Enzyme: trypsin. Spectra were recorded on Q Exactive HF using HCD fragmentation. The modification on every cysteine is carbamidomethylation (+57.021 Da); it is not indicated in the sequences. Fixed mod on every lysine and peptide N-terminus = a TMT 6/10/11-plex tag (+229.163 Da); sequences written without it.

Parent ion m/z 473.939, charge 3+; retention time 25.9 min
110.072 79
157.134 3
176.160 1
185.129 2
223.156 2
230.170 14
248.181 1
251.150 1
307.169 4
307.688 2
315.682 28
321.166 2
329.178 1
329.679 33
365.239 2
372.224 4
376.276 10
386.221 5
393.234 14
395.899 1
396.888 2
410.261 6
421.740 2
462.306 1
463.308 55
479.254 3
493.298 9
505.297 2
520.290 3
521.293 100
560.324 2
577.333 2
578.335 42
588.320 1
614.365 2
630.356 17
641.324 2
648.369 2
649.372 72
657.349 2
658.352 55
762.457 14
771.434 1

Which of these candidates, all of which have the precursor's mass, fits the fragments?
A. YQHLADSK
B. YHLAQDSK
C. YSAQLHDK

A
The matched b and y ions number 13 for A, 6 for B and 2 for C.

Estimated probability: 99%
Annotated peaks:
376.276  y1
463.308  y2
578.335  y3
649.372  y4
762.457  y5
393.234  b1
521.293  b2
658.352  b3
329.679  b3++
771.434  b4
386.221  b4++
421.740  b5++
479.254  b6++
223.156  y2-H2O++
560.324  y3-H2O
641.324  b3-NH3
321.166  b3-NH3++
365.239  a1
493.298  a2
630.356  a3
157.134  internal-LA-CO
185.129  internal-LA
251.150  internal-HL
110.072  immonium H
230.170  tag ion